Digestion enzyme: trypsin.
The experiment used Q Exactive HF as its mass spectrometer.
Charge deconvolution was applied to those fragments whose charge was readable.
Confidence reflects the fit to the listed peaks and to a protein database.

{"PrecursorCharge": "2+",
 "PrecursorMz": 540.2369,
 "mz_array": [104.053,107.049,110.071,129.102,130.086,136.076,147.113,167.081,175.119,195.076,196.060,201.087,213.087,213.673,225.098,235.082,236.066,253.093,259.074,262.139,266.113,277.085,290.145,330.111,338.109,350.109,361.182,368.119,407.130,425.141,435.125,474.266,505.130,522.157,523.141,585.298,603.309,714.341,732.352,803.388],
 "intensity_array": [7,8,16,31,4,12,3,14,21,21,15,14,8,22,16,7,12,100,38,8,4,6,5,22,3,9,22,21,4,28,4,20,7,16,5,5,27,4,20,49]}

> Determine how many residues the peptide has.
It contains 9 residues.

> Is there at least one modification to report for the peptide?
Yes, the peptide has oxidation on M2.

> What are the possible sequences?
EM[+15.9949]AEEIADR (99%)

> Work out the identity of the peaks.
- y7+, 803.388
- b2-H2O+, 259.074
- y5+, 603.309
- b3-H2O+, 330.111
- y3+, 361.182
- y1+, 175.119
- y6+, 732.352
- y4+, 474.266
- b2-CH4SO+, 213.087
- Imm-M, 104.053
- b2+, 277.085
- y2+, 290.145
- y5-H2O+, 585.298
- y6-H2O+, 714.341

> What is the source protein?
Membrane-associated protein slr1513 (slr1513, P73954), residues 70 to 78.

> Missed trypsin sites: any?
There are none.

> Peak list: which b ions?
b2.

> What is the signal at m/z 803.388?
m/z 803.388 is due to y7+, that is, the last 7 residues (AEEIADR), charge 1+.